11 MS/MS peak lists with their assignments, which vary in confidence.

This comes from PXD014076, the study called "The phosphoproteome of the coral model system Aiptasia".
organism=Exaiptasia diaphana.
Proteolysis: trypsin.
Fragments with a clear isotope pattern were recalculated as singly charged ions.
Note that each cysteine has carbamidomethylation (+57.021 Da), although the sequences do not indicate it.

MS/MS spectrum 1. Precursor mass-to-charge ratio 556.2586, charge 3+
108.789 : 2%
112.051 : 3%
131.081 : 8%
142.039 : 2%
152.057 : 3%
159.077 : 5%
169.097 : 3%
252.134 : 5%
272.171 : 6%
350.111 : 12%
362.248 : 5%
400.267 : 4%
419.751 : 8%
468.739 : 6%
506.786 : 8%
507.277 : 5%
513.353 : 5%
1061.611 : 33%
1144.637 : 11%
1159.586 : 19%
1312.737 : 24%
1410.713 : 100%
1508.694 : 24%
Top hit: SAPAT(ph)PDGS(ph)PIIKPR [0.75]; alternatively S(ph)APATPDGS(ph)PIIKPR [0.15]
Localization is not certain.
Measured neutral mass: 1665.754 Da
Assigned peaks, assuming the first: 272.171 = y2, 400.267 = y3, 513.353 = y4, 362.248 = y6^2, 1159.586 = y10, 1508.694 = y13, 159.077 = b2, 1061.611 = y10-H3PO4, 1410.713 = y13-H3PO4, 131.081 = a2, 169.097 = int. AP, 350.111 = int. PAT(ph)

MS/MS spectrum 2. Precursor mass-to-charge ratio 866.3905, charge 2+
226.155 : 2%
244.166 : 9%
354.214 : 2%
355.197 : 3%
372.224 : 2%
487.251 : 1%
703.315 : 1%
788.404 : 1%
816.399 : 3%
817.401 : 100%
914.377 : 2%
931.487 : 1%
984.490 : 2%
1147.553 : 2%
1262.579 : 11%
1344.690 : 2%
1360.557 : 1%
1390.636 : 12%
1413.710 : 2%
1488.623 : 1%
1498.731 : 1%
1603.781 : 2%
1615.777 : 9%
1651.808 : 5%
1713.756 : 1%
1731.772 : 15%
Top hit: YGS(ph)REQLPAYDQPK [0.99]
Mods: phosphorylation on S3
Measured neutral mass: 1730.766 Da
Assigned peaks: 244.166 = y2, 372.224 = y3, 487.251 = y4, 931.487 = y8, 1344.690 = y11, 914.377 = b7, 1360.557 = b11, 1488.623 = b12, 226.155 = y2-H2O, 354.214 = y3-H2O, 355.197 = y3-NH3, 1413.710 = y12-H3PO4, 703.315 = b6-H3PO4, 816.399 = b7-H3PO4, 984.490 = b9-H3PO4, 1147.553 = b10-H3PO4, 1262.579 = b11-H3PO4, 1390.636 = b12-H3PO4, 817.401 = precursor-H3PO4^2, 1731.772 = precursor

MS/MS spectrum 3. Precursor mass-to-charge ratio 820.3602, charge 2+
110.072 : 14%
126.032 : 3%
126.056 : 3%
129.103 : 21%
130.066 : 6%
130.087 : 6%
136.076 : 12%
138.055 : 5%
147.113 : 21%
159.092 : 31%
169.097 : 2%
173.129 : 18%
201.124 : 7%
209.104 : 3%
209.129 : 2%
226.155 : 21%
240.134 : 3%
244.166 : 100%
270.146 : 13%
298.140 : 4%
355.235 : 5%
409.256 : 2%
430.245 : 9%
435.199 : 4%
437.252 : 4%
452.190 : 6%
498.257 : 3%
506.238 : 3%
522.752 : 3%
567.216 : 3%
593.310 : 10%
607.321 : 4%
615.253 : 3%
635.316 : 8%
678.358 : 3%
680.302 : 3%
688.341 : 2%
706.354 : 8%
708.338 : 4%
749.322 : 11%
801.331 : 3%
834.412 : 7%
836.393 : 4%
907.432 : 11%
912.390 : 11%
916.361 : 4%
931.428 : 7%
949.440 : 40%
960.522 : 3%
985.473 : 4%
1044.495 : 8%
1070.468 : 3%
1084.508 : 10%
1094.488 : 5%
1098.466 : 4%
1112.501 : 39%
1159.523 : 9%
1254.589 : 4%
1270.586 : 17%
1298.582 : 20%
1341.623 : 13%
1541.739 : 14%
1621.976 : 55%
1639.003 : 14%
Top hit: SLS(ph)LDHAQDYWPK [0.95]
Mods: phosphorylation on S3
Measured neutral mass: 1638.706 Da
Assigned peaks: 147.113 = y1, 244.166 = y2, 430.245 = y3, 593.310 = y4, 708.338 = y5, 836.393 = y6, 907.432 = y7, 1044.495 = y8, 522.752 = y8^2, 1159.523 = y9, 201.124 = b2, 129.103 = y1-H2O, 130.087 = y1-NH3, 226.155 = y2-H2O, 1254.589 = y10-H2O, 1341.623 = y11-H3PO4, 270.146 = b3-H3PO4, 498.257 = b5-H3PO4, 635.316 = b6-H3PO4, 706.354 = b7-H3PO4, 834.412 = b8-H3PO4, 949.440 = b9-H3PO4, 1112.501 = b10-H3PO4, 1298.582 = b11-H3PO4, 173.129 = a2, 209.104 = int. HA, 452.190 = int. DHAQ, 110.072 = imm(H), 136.076 = imm(Y), 159.092 = imm(W)

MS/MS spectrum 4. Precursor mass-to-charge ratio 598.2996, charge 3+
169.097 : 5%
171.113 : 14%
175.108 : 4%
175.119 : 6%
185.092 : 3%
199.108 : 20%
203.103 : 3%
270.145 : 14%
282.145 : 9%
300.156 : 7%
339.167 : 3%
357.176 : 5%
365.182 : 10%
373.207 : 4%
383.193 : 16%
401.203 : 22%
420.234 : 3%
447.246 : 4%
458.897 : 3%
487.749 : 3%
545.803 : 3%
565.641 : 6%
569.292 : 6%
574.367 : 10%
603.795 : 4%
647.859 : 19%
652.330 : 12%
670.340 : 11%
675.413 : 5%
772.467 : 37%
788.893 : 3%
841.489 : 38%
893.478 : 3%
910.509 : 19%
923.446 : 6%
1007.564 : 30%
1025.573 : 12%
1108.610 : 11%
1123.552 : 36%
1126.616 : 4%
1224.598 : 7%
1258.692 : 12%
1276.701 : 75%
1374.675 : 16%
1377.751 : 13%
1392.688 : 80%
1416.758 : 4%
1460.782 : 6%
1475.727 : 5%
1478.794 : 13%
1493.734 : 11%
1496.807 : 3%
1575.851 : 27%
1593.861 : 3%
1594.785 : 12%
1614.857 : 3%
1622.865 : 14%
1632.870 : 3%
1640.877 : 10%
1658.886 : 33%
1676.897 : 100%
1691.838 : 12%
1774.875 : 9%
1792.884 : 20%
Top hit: TPTTPATPSS(ph)PTGTLKR [0.95]
Mods: phosphorylation on S10
Measured neutral mass: 1791.877 Da
Assigned peaks: 175.119 = y1, 574.367 = y5, 675.413 = y6, 772.467 = y7, 1123.552 = y10, 1224.598 = y11, 1392.688 = y13, 1493.734 = y14, 1594.785 = y15, 1691.838 = y16, 199.108 = b2, 300.156 = b3, 401.203 = b4, 569.292 = b6, 670.340 = b7, 841.489 = y8-H3PO4, 1025.573 = y10-H3PO4, 1126.616 = y11-H3PO4, 603.795 = y11-H2O^2, 1374.675 = y13-H2O, 647.859 = y13-H3PO4^2, 1475.727 = y14-H2O, 1496.807 = y15-H3PO4, 788.893 = y15-H2O^2, 1593.861 = y16-H3PO4, 282.145 = b3-H2O, 383.193 = b4-H2O, 652.330 = b7-H2O, 923.446 = b10-H3PO4, 171.113 = a2, 373.207 = a4, 565.641 = precursor-H3PO4^3, 1792.884 = precursor, 169.097 = int. PA, 175.108 = int. TT-CO, 185.092 = int. PS, 203.103 = int. TT, 270.145 = int. TPA, 357.176 = int. ATPS

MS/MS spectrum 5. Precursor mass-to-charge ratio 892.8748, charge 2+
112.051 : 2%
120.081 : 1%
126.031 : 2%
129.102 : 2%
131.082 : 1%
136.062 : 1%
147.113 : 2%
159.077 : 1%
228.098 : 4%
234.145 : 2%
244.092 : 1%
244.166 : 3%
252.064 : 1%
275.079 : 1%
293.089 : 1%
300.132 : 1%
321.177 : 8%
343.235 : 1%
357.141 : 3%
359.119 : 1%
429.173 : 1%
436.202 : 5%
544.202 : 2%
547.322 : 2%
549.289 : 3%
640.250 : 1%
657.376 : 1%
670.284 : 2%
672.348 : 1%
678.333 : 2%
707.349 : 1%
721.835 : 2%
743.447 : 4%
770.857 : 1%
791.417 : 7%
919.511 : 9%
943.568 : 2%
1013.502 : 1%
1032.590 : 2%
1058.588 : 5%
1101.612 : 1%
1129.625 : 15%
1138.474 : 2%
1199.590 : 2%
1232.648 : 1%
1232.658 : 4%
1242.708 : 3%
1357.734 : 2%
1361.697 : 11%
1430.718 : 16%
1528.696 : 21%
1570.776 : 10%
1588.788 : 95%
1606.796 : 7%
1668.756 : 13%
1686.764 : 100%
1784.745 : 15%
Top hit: SAS(ph)EMS(ph)IKLEIDSSK [0.95]
Mods: phosphorylation on S3 and phosphorylation on S6
Measured neutral mass: 1783.735 Da
Assigned peaks: 147.113 = y1, 234.145 = y2, 321.177 = y3, 436.202 = y4, 549.289 = y5, 678.333 = y6, 791.417 = y7, 919.511 = y8, 1032.590 = y9, 1199.590 = y10, 159.077 = b2, 129.102 = y1-H2O, 1101.612 = y10-H3PO4, 1232.658 = y11-H3PO4, 1361.697 = y12-H3PO4, 721.835 = y12-NH3^2, 1528.696 = y13-H3PO4, 228.098 = b3-H3PO4, 357.141 = b4-H3PO4, 131.082 = a2, 1784.745 = precursor

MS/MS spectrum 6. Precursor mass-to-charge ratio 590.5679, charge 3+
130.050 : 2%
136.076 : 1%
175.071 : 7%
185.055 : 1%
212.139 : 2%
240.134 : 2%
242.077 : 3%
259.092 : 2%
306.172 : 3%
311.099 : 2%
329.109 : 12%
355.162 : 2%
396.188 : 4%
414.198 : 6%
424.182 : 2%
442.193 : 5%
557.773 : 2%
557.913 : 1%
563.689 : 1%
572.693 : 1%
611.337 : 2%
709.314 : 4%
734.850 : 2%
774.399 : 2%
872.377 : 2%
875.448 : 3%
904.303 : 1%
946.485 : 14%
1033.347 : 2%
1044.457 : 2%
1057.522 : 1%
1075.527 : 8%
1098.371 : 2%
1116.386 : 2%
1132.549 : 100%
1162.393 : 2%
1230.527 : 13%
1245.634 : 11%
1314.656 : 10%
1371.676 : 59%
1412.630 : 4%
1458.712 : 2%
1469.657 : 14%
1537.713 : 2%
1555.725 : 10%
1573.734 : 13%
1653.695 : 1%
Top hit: DS(ph)GSIGEATYPGRGS(ph)R [0.75]; alternatively DSGS(ph)IGEATYPGRGS(ph)R [0.20]
Localization is not certain.
Measured neutral mass: 1768.682 Da
Assigned peaks, assuming the first: 709.314 = y6, 355.162 = y6^2, 872.377 = y7, 1044.457 = y9, 1230.527 = y11, 611.337 = y6-H3PO4, 306.172 = y6-H3PO4^2, 774.399 = y7-H3PO4, 875.448 = y8-H3PO4, 946.485 = y9-H3PO4, 1075.527 = y10-H3PO4, 1132.549 = y11-H3PO4, 1245.634 = y12-H3PO4, 1412.630 = y13-H2O, 1469.657 = y14-H2O, 185.055 = b2-H3PO4, 242.077 = b3-H3PO4, 329.109 = b4-H3PO4, 442.193 = b5-H3PO4, 557.913 = precursor-H3PO4^3, 136.076 = imm(Y)

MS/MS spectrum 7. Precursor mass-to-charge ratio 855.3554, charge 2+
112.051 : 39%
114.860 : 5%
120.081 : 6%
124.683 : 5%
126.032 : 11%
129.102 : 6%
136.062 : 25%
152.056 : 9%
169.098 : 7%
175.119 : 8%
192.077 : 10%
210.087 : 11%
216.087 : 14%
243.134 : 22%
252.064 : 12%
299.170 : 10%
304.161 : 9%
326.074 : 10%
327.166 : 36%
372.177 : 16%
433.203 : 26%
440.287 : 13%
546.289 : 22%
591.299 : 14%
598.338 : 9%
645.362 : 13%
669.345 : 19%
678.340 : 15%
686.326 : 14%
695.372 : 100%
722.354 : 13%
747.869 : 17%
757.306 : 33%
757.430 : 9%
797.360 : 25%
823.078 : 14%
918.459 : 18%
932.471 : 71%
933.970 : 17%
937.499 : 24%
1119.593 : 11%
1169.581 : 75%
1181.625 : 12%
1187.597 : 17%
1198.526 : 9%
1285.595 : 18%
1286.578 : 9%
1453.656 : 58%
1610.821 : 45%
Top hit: ASS(ph)VSS(ph)VDTAVLEER [0.70]; alternatively AS(ph)SVSS(ph)VDTAVLEER [0.15]; alternatively ASS(ph)VS(ph)SVDTAVLEER [0.10]
Localization is not certain.
Measured neutral mass: 1708.696 Da
Assigned peaks, assuming the first: 175.119 = y1, 304.161 = y2, 433.203 = y3, 546.289 = y4, 645.362 = y5, 932.471 = y8, 1198.526 = y10, 326.074 = b3, 1187.597 = y11-H3PO4, 1453.656 = y13-H3PO4, 327.166 = b4-H3PO4, 372.177 = int. LEE

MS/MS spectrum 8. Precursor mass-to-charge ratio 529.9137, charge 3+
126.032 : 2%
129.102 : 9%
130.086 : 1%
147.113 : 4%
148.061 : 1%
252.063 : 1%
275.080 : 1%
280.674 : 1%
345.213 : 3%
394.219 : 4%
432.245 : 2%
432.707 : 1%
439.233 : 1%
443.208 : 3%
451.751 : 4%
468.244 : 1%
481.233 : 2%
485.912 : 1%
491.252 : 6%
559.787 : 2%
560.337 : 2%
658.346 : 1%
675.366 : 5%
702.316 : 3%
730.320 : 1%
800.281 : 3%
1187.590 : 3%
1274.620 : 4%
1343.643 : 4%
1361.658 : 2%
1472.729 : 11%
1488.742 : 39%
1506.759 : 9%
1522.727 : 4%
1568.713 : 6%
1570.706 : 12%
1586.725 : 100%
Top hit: KSSS(ph)TDNLDKSPTK [0.55]; alternatively KSS(ph)STDNLDKSPTK [0.20]; alternatively KS(ph)SSTDNLDKSPTK [0.20]
Localization is not certain.
Measured neutral mass: 1586.719 Da
Assigned peaks, assuming the first: 147.113 = y1, 345.213 = y3, 432.245 = y4, 560.337 = y5, 280.674 = y5^2, 675.366 = y6, 451.751 = y8^2, 559.787 = y10^2, 730.320 = y13^2, 800.281 = b7, 129.102 = y1-H2O, 130.086 = y1-NH3, 658.346 = y6-NH3, 1187.590 = y11-H3PO4, 1274.620 = y12-H3PO4, 1361.658 = y13-H3PO4, 1343.643 = b13-H3PO4

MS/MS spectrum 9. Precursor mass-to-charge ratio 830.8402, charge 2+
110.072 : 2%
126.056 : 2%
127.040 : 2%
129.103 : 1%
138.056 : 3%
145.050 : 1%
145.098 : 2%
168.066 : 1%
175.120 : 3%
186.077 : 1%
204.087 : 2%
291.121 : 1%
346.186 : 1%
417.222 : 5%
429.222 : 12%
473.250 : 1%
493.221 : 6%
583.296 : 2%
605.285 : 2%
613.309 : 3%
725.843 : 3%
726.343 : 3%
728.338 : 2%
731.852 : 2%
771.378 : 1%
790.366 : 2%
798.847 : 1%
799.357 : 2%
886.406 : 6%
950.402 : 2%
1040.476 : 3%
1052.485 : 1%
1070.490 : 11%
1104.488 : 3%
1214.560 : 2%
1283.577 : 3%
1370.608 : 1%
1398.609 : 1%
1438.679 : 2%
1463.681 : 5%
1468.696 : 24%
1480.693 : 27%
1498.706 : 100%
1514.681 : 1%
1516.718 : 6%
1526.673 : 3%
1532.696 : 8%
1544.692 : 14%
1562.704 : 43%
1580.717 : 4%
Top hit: KS(ph)SRGDSAPSDGGGM(ox)R [0.45]; alternatively KSS(ph)RGDSAPSDGGGM(ox)R [0.40]
Localization is not certain.
Measured neutral mass: 1659.666 Da
Assigned peaks, assuming the first: 175.120 = y1, 493.221 = y5, 950.402 = y10, 429.222 = y5-CH4SO, 886.406 = y10-CH4SO, 613.309 = b6-H3PO4, 771.378 = b8-H3PO4, 1070.490 = b11-H3PO4, 798.847 = precursor-CH4SO^2

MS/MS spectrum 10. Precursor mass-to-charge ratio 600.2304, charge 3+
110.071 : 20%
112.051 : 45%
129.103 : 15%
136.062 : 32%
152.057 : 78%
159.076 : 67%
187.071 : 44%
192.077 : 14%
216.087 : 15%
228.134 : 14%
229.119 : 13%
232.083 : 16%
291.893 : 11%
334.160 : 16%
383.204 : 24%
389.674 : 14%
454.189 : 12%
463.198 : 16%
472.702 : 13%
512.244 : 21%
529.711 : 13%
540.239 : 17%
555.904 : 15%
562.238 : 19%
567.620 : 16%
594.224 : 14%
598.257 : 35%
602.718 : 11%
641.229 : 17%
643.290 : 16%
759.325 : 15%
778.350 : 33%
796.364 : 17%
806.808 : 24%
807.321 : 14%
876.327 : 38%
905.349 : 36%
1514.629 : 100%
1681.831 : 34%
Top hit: DAGRES(ph)PTM(ox)DMEHQV [0.75]; alternatively DAGRES(ph)PTMDM(ox)EHQV [0.10]
Localization is not certain.
Measured neutral mass: 1797.669 Da
Assigned peaks, assuming the first: 383.204 = y3, 512.244 = y4, 643.290 = y5, 905.349 = y7, 806.808 = y13^2, 187.071 = b2, 228.134 = y2-H2O, 229.119 = y2-NH3, 1514.629 = y13-H3PO4, 598.257 = b6-H3PO4, 796.364 = b8-H3PO4, 876.327 = b8-H2O, 529.711 = b10-H3PO4^2, 159.076 = a2, 594.224 = precursor-H2O^3, 110.071 = imm(H)

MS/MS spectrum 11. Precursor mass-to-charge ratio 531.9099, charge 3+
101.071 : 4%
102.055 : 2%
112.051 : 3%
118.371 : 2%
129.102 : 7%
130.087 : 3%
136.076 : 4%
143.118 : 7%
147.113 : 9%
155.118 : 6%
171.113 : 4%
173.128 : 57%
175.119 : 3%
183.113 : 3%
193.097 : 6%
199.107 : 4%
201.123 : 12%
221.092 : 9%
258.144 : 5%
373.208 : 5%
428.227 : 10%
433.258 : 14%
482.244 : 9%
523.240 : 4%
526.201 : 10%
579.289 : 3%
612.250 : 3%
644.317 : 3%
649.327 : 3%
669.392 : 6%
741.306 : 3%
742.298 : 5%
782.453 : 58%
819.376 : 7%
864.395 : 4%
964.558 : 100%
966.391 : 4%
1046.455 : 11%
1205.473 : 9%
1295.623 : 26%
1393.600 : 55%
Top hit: TVGIEQSTTHS(ph)PEK [0.80]; alternatively TVGIEQS(ph)TTHSPEK [0.10]
Localization is not certain.
Measured neutral mass: 1592.708 Da
Assigned peaks, assuming the first: 147.113 = y1, 373.208 = y3, 966.391 = y8, 612.250 = y10^2, 1393.600 = y12, 201.123 = b2, 258.144 = b3, 129.102 = y1-H2O, 130.087 = y1-NH3, 579.289 = y5-H3PO4, 1205.473 = y10-H2O, 1295.623 = y12-H3PO4, 183.113 = b2-H2O, 173.128 = a2, 101.071 = imm(Q), 102.055 = imm(E)